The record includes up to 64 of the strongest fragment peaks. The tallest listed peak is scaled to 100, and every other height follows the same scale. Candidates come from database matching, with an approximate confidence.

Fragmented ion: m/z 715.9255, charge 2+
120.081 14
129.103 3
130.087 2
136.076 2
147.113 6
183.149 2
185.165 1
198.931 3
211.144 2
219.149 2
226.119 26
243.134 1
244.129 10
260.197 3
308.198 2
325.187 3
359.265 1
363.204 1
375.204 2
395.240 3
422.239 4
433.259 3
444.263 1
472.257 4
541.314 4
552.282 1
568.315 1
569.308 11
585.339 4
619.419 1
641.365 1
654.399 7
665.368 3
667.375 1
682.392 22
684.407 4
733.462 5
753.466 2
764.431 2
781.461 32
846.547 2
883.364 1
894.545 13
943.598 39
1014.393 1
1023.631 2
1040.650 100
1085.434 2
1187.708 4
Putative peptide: GSVFPPLNFIVIK
Match probability: 99%
PTMs: none
Explained intensity: 75%
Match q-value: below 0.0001
Source protein: Mannosylglycerate hydrolase MGH1-like glycoside hydrolase domain-containing protein (FUT82_09345, A0A0B7GWX5)
Protein positions: 303-315
Precursor neutral mass: 1429.836 Da
Order taken from the database: G1-V3, F9-I10
Fragment matches:
120.081 14 F immonium
129.103 3 y1-H2O
130.087 2 y1-NH3
136.076 2 n/a
147.113 6 y1
183.149 2 internal-PL-CO
185.165 1 n/a
198.931 3 n/a
211.144 2 internal-PL
219.149 2 n/a
226.119 26 b3-H2O
243.134 1 n/a
244.129 10 b3
260.197 3 y2
308.198 2 internal-PPL
325.187 3 internal-PLN
359.265 1 y3
363.204 1 n/a
375.204 2 internal-LNF
395.240 3 n/a
422.239 4 internal-PPLN
433.259 3 n/a
444.263 1 n/a
472.257 4 internal-PLNF
541.314 4 n/a
552.282 1 n/a
568.315 1 n/a
569.308 11 internal-PPLNF
585.339 4 internal-PLNFI
619.419 1 y5
641.365 1 n/a
654.399 7 n/a
665.368 3 n/a
667.375 1 n/a
682.392 22 internal-PPLNFI
684.407 4 internal-PLNFIV
733.462 5 y6
753.466 2 n/a
764.431 2 n/a
781.461 32 n/a
846.547 2 y7
883.364 1 n/a
894.545 13 n/a
943.598 39 y8
1014.393 1 n/a
1023.631 2 y9-NH3
1040.650 100 y9
1085.434 2 n/a
1187.708 4 n/a

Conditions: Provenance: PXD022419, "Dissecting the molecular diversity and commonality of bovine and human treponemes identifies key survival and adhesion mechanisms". Cell pellets lysed in SDS/DTT with heating and sonication, FASP digestion with trypsin, desalted; nanoLC on a 50 cm C18 column with a 90 min gradient; Q Exactive data-dependent top-10 HCD. Recorded for this sample: organism: Treponema phagedenis; material: cell pellet. Proteins were subjected to digestion with trypsin. What were the spectra measured on? Q Exactive.